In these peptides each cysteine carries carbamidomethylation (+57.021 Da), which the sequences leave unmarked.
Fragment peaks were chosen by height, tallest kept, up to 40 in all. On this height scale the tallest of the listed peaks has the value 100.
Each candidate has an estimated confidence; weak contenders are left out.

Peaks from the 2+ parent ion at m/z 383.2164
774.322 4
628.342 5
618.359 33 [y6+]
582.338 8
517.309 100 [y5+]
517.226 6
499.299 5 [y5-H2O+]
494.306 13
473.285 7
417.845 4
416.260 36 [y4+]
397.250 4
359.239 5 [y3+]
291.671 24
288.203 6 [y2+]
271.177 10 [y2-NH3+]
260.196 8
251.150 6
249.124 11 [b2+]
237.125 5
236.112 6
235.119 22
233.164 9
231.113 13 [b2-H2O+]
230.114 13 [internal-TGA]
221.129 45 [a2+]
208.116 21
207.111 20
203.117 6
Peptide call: FTTGALR
Confidence: very high
Calculated mass: 764.4181 Da | Precursor mass error: +0.2 ppm | Backbone bonds with an ion: 5 of 6 | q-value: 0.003 | Termini: one end was not made by the enzyme | Residues the ladder does not order: L6-R7

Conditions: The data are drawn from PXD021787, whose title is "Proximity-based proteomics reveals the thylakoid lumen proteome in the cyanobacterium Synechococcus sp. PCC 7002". Species listed for the study: Synechococcus sp. and Picosynechococcus sp. PCC 7002. Conditions of this sample: strain: PCC 7002; material: cells; medium: A+ medium, 37 °C, continuous light; treatment: biotin-phenol 2.5 mM 30 min then H2O2 10 mM 1 min (APEX2 labelling); extract: streptavidin enrichment of biotinylated proteins, on-bead trypsin digest. The digest was prepared with trypsin. Note that the instrument was Q Exactive HF-X. These are deconvoluted peaks, so an ion of higher charge, the precursor included, can appear at its 1+ m/z.